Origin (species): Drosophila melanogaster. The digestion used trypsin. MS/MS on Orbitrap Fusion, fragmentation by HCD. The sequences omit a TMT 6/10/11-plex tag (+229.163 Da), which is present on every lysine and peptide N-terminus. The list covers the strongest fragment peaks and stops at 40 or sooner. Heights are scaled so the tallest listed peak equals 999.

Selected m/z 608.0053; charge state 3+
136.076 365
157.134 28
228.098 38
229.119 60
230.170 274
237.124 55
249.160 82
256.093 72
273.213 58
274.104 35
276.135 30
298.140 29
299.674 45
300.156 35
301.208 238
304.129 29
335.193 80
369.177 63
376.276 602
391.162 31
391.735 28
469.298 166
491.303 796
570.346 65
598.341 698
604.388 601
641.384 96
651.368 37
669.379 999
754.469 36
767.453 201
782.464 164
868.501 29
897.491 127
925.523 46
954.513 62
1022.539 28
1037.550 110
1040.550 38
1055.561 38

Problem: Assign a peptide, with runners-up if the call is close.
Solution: {"APAEAIDGTYIDK": "high"}

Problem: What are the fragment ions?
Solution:
136.08 → imm. Y
229.12 → internal ID
230.17 → intact tag
256.09 → internal DGT-H2O
273.21 → a1+
274.10 → internal DGT
298.14 → internal PAE
300.16 → internal AID
301.21 → b1+
369.18 → internal PAEA
376.28 → y1+
469.30 → b3+
491.30 → y2+
570.35 → a4+
598.34 → b4+
604.39 → y3+
641.38 → a5+
651.37 → b5-H2O+
669.38 → b5+
754.47 → a6+
767.45 → y4+
782.46 → b6+
868.50 → y5+
897.49 → b7+
925.52 → y6+
954.51 → b8+
1022.54 → y7-H2O+
1037.55 → b9-H2O+
1040.55 → y7+
1055.56 → b9+

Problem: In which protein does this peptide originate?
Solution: Small ribosomal subunit protein uS17 (RpS11-RB, C4JD65), residues 48 to 60; it is shared, with other genes numbering 1.